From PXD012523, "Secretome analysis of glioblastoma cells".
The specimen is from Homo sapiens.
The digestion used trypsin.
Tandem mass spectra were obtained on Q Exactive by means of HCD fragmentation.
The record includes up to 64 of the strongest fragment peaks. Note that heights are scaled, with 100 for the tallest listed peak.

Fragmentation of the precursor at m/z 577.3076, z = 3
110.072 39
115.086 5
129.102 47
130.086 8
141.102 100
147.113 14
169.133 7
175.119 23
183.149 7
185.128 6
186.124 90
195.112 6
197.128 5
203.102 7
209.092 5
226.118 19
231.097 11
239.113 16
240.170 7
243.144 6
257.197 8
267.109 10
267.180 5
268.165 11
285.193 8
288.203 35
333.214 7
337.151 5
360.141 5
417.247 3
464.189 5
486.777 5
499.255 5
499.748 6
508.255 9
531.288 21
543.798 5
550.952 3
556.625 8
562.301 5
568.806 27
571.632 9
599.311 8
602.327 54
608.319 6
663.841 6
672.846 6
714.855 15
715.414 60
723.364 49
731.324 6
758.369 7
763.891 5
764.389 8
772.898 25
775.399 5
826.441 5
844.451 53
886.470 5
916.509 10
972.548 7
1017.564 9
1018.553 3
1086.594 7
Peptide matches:
1) [+57.0215]-KVTEENKELANELR, 75%
2) K[+57.0215]VTEENKELANELR, 15%
Localization is not certain.
Precursor neutral mass: 1728.901 Da
Labelled peaks (first sequence):
y1 175.119
internal-LA 185.128
b1 186.124
internal-TE-CO 203.102
internal-TE 231.097
internal-NK 243.144
a2 257.197
b2-H2O 267.180
b2-NH3 268.165
b2 285.193
y2 288.203
internal-TEE 360.141
y3 417.247
y8^2 486.777
b8-H2O^2 499.255
b8-NH3^2 499.748
b8^2 508.255
y4 531.288
y9^2 543.798
p-NH3^3 571.632
y10-H2O^2 599.311
y5 602.327
y10^2 608.319
y11-H2O^2 663.841
y11^2 672.846
y12-NH3^2 714.855
y6 715.414
y12^2 723.364
b6 758.369
y13-H2O^2 763.891
y13-NH3^2 764.389
y13^2 772.898
y7-H2O 826.441
y7 844.451
b7 886.470
y8 972.548
y9 1086.594